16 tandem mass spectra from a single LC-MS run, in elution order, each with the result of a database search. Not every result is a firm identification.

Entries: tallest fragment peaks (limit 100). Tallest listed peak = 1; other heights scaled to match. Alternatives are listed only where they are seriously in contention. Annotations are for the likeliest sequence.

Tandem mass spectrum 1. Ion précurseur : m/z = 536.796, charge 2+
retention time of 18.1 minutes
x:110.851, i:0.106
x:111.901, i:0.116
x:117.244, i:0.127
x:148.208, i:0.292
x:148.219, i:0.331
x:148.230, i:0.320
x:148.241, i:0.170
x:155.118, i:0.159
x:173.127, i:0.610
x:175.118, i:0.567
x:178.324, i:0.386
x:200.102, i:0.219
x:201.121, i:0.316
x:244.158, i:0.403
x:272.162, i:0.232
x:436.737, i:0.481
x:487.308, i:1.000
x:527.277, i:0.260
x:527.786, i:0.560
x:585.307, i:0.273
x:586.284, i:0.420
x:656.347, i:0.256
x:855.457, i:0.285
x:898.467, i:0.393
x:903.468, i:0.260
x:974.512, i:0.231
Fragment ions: none made
Putative IDs: no confident match

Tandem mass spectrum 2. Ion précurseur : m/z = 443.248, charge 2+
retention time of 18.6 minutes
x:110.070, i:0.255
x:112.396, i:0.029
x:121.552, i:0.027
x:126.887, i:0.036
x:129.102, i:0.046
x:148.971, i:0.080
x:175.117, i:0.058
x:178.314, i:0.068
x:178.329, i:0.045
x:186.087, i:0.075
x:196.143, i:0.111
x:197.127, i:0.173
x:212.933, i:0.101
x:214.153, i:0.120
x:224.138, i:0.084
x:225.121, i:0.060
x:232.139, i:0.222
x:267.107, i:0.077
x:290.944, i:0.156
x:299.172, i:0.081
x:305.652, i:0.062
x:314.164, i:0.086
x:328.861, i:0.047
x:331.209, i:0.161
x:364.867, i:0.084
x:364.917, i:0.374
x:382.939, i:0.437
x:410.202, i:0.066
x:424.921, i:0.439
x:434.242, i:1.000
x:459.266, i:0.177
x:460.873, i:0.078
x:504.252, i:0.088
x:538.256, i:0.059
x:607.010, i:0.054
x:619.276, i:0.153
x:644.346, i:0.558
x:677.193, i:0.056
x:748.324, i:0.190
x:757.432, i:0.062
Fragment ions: 175.117 = y1, 186.087 = GQ internal, 214.153 = a2, 224.138 = b2-H2O, 225.121 = b2-NH3, 232.139 = y2, 299.172 = b3, 314.164 = y6-NH3^2, 331.209 = y3, 410.202 = b4-NH3, 434.242 = parent-H2O^2, 459.266 = y4, 538.256 = b5-NH3, 644.346 = y6, 757.432 = y7
Putative IDs:
1. QLGQQVGR - 0.99
PTMs: none

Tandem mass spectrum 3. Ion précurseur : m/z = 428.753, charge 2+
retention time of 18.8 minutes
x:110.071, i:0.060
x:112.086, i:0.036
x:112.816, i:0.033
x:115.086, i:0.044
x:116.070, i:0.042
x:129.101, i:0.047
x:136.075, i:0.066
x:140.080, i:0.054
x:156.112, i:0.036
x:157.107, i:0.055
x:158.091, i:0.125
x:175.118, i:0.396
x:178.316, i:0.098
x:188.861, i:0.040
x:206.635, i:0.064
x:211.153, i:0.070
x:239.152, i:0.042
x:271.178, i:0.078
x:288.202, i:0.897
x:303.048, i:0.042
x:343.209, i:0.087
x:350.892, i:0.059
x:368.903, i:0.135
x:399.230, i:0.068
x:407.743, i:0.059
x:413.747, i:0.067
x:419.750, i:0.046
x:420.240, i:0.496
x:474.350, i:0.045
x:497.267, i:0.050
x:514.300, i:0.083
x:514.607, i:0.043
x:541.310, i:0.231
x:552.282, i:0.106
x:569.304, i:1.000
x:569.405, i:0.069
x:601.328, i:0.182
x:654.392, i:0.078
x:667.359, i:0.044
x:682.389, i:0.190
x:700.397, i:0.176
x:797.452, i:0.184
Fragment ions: 112.086 = immonium R-NH3, 157.107 = y1-H2O, 158.091 = y1-NH3, 175.118 = y1, 239.152 = b2-NH3, 271.178 = y2-NH3, 288.202 = y2, 343.209 = b3, 399.230 = y3-H2O, 419.750 = parent-H2O^2, 420.240 = parent-NH3^2, 497.267 = y4-NH3, 514.300 = y4, 541.310 = a5, 552.282 = b5-NH3, 569.304 = b5, 601.328 = y5, 654.392 = a6, 682.389 = b6, 700.397 = y6
Putative IDs:
1. RVSPELR - 0.85
PTMs: none

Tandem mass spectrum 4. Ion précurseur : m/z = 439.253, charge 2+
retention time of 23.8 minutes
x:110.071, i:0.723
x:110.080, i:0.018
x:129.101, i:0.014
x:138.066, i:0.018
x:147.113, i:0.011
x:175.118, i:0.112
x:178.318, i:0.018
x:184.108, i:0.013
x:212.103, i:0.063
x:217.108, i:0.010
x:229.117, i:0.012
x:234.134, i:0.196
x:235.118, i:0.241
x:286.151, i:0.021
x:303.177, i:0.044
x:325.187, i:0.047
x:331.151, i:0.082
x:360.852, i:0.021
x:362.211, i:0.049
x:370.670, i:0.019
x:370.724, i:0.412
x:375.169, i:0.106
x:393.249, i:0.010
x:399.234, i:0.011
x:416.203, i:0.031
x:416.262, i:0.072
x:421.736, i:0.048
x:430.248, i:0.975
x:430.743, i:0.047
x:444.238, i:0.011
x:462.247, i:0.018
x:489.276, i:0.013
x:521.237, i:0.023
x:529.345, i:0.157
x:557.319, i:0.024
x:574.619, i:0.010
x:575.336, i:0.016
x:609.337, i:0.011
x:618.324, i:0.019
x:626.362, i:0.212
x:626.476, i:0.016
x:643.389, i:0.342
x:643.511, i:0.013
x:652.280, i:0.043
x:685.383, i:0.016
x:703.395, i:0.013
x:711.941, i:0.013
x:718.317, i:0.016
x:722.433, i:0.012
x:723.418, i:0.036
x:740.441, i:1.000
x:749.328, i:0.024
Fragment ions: none made
Putative IDs: no confident match

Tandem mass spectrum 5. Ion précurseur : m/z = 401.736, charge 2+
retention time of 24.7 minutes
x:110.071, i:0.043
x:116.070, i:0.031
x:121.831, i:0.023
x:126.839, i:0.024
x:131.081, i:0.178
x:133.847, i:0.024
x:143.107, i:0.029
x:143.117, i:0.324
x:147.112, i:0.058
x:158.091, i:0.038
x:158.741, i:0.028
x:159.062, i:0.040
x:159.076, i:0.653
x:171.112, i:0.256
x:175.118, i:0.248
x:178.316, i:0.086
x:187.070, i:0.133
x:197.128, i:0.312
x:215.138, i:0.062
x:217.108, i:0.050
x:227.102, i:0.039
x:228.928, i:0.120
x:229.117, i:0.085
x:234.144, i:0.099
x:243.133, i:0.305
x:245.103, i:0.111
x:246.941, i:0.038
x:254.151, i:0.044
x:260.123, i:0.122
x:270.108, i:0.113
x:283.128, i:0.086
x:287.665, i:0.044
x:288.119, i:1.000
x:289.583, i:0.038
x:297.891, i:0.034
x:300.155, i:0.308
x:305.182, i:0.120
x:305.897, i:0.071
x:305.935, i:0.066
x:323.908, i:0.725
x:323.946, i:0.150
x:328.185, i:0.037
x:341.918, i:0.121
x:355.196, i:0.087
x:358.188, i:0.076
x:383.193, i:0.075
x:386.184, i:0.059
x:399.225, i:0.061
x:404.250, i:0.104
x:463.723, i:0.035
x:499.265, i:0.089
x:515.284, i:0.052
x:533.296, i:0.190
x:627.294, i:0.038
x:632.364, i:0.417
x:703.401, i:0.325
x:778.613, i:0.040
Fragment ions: 143.117 = a2, 147.112 = y1, 171.112 = b2, 234.144 = y2, 300.155 = AVE internal, 305.182 = y3, 328.185 = VEV internal, 399.225 = b4, 404.250 = y4, 515.284 = y5-H2O, 533.296 = y5, 632.364 = y6, 703.401 = y7
Putative IDs:
1. VAVEVASK - 0.98
PTMs: none

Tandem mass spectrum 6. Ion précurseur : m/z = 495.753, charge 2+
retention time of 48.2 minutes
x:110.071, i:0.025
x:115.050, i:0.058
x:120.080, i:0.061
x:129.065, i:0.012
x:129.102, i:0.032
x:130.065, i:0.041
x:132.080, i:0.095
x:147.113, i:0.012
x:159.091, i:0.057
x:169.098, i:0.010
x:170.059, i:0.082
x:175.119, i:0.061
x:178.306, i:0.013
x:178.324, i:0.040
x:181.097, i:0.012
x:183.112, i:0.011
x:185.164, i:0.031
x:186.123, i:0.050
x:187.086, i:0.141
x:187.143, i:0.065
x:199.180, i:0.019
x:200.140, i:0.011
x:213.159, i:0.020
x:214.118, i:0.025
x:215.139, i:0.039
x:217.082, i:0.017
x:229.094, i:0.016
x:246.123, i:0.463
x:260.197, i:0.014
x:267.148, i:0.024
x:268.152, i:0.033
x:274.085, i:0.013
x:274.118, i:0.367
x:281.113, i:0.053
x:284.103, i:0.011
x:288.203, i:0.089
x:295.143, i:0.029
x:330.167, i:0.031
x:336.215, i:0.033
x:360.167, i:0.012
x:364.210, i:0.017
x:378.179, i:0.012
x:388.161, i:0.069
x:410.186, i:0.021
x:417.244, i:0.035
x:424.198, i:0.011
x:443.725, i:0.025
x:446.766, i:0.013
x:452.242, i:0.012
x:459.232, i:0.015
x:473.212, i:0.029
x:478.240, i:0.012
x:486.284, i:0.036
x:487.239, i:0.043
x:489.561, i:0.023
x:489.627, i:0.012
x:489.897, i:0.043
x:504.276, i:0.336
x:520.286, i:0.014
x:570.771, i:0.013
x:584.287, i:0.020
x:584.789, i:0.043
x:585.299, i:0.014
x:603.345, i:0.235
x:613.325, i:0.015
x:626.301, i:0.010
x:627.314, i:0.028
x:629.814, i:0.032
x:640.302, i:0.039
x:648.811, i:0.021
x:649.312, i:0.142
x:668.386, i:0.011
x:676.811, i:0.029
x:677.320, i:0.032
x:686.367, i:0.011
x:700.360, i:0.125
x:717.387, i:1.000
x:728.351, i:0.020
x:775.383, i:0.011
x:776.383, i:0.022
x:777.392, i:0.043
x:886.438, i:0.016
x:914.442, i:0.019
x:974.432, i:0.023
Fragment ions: 159.091 = immonium W, 175.119 = y1, 186.123 = NV-CO internal, 214.118 = NV internal, 217.082 = SE internal, 246.123 = a2, 274.118 = b2, 288.203 = y2, 330.167 = SEL internal, 360.167 = a3, 388.161 = b3, 417.244 = y3, 443.725 = y7-NH3^2, 504.276 = y4, 603.345 = y5, 700.360 = y6-NH3, 717.387 = y6, 886.438 = y7-NH3
Putative IDs:
1. SWNVSELR - 0.98
PTMs: none

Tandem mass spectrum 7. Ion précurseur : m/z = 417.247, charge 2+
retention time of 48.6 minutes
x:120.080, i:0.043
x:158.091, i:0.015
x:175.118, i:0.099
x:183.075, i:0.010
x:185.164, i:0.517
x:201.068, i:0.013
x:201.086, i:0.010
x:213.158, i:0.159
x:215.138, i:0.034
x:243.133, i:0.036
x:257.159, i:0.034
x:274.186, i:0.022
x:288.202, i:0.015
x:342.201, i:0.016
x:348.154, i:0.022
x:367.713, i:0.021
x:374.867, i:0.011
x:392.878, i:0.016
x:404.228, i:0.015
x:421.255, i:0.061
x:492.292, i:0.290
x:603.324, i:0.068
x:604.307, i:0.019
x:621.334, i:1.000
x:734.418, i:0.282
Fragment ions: 120.080 = immonium F, 158.091 = y1-NH3, 175.118 = y1, 183.075 = EA-H2O internal, 185.164 = a2, 201.086 = EA internal, 213.158 = b2, 215.138 = LE-CO internal, 243.133 = LE internal, 257.159 = y2-NH3, 274.186 = y2, 342.201 = b3, 348.154 = EAF internal, 367.713 = y6^2, 404.228 = y3-NH3, 421.255 = y3, 492.292 = y4, 603.324 = y5-H2O, 604.307 = y5-NH3, 621.334 = y5, 734.418 = y6
Putative IDs:
1. VLEAFVR - 0.90
2. VIEAFVR - 0.05
PTMs: none

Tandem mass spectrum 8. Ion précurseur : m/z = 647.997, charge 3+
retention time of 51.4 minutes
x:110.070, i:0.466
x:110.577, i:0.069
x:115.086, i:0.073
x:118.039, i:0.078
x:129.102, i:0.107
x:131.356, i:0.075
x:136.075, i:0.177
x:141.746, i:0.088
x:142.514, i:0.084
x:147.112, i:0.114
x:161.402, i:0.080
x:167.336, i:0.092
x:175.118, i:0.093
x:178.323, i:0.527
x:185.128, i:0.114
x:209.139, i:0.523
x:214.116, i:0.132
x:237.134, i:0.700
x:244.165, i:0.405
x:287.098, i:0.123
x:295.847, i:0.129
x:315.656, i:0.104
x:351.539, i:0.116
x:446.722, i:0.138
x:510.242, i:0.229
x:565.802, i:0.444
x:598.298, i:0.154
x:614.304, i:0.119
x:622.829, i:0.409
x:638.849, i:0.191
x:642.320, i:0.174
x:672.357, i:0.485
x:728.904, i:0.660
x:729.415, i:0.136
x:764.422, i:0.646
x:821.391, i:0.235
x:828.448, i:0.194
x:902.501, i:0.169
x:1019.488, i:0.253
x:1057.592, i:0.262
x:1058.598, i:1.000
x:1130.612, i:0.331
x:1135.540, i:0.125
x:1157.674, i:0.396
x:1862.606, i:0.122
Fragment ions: 175.118 = y1, 287.098 = b3, 565.802 = y9^2, 614.304 = y10-NH3^2, 622.829 = y10^2, 642.320 = parent-NH3^3, 672.357 = y11^2, 728.904 = y12^2, 764.422 = y13^2, 828.448 = y14^2, 902.501 = y7, 1130.612 = y9
Putative IDs:
1. DGNQALVNPMTIEQKQR - 0.99
PTMs: none

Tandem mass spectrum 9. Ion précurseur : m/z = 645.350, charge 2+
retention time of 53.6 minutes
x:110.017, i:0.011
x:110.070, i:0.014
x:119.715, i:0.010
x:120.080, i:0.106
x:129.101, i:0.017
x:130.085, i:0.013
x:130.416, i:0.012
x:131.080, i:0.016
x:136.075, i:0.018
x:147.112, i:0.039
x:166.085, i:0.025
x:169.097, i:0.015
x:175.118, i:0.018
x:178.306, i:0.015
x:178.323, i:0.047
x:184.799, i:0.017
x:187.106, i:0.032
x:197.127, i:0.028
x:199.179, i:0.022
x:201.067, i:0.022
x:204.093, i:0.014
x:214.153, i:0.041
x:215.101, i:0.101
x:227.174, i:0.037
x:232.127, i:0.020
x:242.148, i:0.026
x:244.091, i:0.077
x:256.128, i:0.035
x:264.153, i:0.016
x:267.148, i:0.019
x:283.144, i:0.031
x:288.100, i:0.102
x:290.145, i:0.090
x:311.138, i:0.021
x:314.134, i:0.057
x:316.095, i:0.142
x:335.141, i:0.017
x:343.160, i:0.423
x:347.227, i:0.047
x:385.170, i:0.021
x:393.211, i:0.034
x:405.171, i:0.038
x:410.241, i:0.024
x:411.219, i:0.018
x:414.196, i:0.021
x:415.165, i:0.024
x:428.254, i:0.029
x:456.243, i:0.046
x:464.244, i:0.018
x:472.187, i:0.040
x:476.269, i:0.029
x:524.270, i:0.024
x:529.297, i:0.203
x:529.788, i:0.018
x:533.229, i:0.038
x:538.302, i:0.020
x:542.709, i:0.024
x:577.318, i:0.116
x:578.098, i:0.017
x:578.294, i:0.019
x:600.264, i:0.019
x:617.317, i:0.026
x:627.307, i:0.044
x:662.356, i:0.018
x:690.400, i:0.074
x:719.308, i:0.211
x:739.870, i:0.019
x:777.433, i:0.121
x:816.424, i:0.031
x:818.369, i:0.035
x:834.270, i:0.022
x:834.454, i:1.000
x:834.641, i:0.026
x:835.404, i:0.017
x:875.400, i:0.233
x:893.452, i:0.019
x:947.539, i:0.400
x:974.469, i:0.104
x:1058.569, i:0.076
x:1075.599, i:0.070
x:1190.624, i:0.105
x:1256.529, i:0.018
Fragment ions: none made
Putative IDs: no confident match

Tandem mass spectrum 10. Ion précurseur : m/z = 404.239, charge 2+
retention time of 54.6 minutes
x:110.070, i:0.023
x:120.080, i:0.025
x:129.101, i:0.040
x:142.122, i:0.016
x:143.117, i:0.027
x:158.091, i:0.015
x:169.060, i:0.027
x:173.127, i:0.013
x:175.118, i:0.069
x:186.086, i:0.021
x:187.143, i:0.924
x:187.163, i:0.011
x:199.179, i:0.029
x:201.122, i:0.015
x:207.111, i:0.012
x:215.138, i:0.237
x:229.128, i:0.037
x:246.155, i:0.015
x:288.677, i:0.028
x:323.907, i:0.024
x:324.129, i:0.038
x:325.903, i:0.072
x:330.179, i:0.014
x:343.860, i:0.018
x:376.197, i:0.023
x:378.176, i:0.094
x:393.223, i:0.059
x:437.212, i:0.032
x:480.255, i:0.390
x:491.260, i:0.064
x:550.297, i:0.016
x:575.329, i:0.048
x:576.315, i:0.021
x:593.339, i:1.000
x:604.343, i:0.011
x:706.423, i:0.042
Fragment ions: 120.080 = immonium F, 158.091 = y1-NH3, 173.127 = LS-CO internal, 175.118 = y1, 187.143 = a2, 201.122 = LS internal, 215.138 = b2, 229.128 = y2-NH3, 246.155 = y2, 376.197 = y3-NH3, 393.223 = y3, 480.255 = y4, 575.329 = y5-H2O, 576.315 = y5-NH3, 593.339 = y5, 706.423 = y6
Putative IDs:
1. TLLSFAR - 0.99
PTMs: none

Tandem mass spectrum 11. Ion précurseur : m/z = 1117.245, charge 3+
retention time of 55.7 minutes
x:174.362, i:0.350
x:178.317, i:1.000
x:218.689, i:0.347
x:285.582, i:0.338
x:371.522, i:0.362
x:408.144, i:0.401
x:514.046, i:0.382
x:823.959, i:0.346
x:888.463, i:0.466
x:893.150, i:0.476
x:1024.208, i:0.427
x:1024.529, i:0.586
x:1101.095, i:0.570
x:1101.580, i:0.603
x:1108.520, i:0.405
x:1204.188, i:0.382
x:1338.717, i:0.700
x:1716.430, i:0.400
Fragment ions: none made
Putative IDs: no reliable match

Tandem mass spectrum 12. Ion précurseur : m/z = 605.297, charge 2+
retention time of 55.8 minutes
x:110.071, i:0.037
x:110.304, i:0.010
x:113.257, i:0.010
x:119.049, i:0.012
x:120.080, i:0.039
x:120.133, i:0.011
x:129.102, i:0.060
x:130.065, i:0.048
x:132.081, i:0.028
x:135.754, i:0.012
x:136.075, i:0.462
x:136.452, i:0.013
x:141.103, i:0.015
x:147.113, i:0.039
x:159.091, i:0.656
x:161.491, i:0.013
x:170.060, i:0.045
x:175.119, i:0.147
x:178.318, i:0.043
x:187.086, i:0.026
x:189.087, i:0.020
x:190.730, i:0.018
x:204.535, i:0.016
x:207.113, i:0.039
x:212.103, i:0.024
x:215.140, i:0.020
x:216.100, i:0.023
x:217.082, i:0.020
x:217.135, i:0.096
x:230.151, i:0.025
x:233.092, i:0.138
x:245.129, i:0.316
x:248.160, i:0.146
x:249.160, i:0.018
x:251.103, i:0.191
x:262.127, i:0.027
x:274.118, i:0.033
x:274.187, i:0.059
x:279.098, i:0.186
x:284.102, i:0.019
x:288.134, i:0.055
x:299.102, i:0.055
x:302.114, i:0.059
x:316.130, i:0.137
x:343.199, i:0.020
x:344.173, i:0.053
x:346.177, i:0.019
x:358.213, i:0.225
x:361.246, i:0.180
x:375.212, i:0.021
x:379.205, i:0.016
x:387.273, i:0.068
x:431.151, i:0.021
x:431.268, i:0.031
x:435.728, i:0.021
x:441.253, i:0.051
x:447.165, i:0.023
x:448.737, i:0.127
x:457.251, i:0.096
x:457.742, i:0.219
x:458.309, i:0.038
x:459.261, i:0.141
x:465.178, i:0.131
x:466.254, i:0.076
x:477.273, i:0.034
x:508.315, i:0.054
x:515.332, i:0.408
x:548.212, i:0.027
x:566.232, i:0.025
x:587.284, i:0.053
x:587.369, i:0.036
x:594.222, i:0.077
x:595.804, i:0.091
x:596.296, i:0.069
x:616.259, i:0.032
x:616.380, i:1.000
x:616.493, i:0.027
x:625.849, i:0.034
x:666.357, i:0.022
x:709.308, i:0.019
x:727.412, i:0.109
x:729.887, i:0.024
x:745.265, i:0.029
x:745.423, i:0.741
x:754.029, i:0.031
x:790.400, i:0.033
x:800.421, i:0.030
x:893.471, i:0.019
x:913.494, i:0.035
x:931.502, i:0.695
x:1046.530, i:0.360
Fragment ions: none made
Putative IDs: not identified

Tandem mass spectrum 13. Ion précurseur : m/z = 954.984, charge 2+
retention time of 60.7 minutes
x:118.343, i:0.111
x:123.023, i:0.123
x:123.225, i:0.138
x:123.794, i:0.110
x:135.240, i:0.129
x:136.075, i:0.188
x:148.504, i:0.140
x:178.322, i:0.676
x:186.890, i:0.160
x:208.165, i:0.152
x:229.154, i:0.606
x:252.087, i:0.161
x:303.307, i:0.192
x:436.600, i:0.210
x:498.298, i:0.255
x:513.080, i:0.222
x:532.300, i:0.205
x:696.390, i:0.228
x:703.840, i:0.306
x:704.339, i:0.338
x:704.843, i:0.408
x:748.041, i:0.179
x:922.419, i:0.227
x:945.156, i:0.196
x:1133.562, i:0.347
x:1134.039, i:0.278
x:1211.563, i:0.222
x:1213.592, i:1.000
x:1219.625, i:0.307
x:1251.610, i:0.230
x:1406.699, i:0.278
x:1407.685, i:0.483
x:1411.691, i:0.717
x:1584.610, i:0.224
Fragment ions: none made
Putative IDs: unassigned

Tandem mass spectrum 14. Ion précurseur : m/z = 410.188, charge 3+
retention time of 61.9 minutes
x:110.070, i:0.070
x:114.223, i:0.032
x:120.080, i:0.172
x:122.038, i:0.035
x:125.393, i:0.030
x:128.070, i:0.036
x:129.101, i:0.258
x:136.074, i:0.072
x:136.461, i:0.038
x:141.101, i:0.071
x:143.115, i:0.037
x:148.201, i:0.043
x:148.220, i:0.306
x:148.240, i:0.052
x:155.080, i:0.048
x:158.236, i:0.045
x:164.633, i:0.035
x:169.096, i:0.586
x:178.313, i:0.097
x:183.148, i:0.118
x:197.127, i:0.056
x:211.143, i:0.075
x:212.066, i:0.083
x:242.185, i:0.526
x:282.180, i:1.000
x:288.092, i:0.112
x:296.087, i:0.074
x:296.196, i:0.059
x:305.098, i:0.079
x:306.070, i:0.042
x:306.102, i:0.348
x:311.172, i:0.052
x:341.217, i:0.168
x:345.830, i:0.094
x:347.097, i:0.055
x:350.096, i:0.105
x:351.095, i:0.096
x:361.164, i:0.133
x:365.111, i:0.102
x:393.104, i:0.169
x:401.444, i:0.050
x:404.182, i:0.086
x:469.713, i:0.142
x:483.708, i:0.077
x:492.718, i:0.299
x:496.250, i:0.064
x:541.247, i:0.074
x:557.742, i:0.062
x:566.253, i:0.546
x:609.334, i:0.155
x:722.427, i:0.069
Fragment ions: none made
Putative IDs: no confident match

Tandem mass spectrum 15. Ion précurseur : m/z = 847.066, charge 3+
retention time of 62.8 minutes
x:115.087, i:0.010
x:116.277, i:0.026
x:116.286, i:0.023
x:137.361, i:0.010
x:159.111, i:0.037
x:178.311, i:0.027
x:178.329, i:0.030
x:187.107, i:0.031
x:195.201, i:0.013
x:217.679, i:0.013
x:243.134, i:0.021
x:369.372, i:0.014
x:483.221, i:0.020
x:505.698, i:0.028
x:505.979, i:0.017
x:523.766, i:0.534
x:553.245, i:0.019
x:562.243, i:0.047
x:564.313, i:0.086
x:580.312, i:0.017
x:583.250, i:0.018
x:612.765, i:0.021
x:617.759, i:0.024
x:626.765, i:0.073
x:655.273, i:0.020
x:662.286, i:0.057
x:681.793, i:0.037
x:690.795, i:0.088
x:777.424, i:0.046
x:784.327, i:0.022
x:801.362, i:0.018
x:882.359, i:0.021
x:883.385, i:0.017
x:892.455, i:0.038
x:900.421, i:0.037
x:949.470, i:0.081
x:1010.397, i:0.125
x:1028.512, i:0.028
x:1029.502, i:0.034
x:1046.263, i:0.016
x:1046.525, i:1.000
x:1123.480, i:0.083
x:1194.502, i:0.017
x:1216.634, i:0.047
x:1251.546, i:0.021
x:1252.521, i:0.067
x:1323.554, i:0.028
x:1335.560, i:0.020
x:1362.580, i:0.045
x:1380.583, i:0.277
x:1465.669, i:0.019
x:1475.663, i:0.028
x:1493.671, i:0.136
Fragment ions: none made
Putative IDs: unassigned

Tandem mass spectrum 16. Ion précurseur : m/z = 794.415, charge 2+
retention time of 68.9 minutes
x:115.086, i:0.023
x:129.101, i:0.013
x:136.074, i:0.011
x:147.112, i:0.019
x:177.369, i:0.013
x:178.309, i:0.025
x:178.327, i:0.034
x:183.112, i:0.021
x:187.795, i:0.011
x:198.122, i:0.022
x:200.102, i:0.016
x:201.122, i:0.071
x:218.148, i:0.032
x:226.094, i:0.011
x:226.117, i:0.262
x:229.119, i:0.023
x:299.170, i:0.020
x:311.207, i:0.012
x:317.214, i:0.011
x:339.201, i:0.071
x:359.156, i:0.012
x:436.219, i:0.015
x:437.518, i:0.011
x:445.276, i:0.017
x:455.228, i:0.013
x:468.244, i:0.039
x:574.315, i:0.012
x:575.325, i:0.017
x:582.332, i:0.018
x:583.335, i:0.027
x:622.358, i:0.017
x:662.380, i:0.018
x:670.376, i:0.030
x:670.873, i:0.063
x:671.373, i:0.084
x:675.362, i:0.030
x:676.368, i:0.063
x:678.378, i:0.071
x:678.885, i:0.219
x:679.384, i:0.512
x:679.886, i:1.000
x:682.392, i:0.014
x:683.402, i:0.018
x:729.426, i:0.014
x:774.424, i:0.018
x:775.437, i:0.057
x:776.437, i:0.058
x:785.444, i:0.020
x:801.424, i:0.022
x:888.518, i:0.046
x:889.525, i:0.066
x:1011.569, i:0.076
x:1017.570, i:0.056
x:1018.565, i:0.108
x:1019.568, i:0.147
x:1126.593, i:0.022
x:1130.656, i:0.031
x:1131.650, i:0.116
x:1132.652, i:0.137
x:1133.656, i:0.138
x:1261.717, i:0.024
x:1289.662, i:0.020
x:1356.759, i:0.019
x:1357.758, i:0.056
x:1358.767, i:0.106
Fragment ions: 129.101 = y1-H2O, 136.074 = immonium Y, 147.112 = y1, 200.102 = b2, 299.170 = b3, 1011.569 = y9, 1126.593 = y10, 1289.662 = y11
Putative IDs:
1. QAVYDPEPLVESLK - 0.40

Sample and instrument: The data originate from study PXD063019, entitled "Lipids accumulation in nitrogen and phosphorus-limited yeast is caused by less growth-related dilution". The study's record names Yarrowia lipolytica and Rhodotorula toruloides. Recorded for this sample: strain: IFO0880; material: cells; method: label-free data-dependent acquisition, Orbitrap Fusion Lumos. Protein digestion was performed with trypsin. Acquired with HCD fragmentation.